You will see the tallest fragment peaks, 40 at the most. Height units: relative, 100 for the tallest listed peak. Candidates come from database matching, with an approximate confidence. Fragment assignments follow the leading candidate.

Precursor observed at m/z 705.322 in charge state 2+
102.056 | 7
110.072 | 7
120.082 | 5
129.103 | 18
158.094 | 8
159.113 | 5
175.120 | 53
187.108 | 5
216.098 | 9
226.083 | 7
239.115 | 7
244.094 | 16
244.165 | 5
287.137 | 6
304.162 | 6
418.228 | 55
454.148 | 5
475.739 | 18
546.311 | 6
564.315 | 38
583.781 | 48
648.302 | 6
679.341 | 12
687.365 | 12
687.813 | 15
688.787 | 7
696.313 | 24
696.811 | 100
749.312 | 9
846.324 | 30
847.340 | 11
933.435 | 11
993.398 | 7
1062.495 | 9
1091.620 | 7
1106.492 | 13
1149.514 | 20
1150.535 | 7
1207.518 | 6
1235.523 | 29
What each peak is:
- 175.120: y1
- 304.162: y2
- 564.315: y4
- 679.341: y5
- 418.228: y6 2+
- 475.739: y7 2+
- 583.781: y9 2+
- 648.302: y10 2+
- 244.094: b2
- 846.324: b7
- 993.398: b8
- 1106.492: b9
- 1235.523: b10
- 158.094: y1-NH3
- 287.137: y2-NH3
- 546.311: y4-H2O
- 933.435: y7-NH3
- 1062.495: y8-NH3
- 1149.514: y9-NH3
- 226.083: b2-H2O
- 216.098: a2
- 696.313: parent-H2O 2+
- 696.811: parent-NH3 2+
- 102.056: immonium E
- 120.082: immonium F
Peptide call: NESEDRDFIER (0.99)
Theoretical neutral mass: 1408.6219 Da
Intensity explained: 81%
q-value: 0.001
Measured neutral mass: 1408.629 Da
Specificity: one end was not made by the enzyme

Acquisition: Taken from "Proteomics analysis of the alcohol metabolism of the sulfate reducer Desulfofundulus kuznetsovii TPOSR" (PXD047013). Species: Desulfofundulus sp. TPOSR. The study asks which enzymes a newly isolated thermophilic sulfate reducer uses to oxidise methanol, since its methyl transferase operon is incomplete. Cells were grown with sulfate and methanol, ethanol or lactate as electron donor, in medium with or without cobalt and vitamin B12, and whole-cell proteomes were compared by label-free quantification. Recorded for this sample: strain: TPOSR (DSM 110707); genome: GCF_011393055.1; material: cells; treatment: methanol (20 mM) as electron donor; time: mid-exponential phase. The digest was prepared with trypsin. MS instrument: Orbitrap Exploris 480 | fragmentation: HCD.